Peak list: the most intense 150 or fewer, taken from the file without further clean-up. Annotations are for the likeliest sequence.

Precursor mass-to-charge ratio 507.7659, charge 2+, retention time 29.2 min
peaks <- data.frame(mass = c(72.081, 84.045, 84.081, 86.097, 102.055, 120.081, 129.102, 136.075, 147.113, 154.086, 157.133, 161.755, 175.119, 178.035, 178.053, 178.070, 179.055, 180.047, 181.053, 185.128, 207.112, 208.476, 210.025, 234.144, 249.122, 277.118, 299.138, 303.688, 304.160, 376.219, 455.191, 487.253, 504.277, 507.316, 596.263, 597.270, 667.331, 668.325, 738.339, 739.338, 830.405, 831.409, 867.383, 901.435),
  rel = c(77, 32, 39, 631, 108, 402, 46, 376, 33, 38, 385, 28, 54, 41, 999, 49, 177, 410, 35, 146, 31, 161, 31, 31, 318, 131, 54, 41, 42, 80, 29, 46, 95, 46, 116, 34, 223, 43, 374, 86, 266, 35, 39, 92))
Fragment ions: [(147.11, "y1"), (234.14, "y2"), (376.22, "y4"), (504.28, "y5"), (830.41, "y7"), (901.44, "y8"), (185.13, "b2"), (129.10, "y1-H2O"), (487.25, "y5-NH3"), (157.13, "a2"), (455.19, "int(YYQ)"), (84.05, "imm. Q-NH3"), (84.08, "imm. K-NH3"), (86.10, "imm. L/I"), (136.08, "imm. Y"), (831.41, "y7 13C")]
Peptide: LAYYQAASK (confidence 0.99)
Modified residues: none; Calculated mass: 1013.5182 Da; Cleavages seen: 6 of 8; From protein: Acyl-CoA dehydrogenase (RAM_40710, A0A9R0P5G8); Species: Amycolatopsis mediterranei

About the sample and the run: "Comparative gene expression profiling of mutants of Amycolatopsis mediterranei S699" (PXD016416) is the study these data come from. The sample was sourced from Amycolatopsis mediterranei S699. Recorded for this sample: material: cells. The digest was prepared with trypsin. For these measurements the instrument was Q Exactive.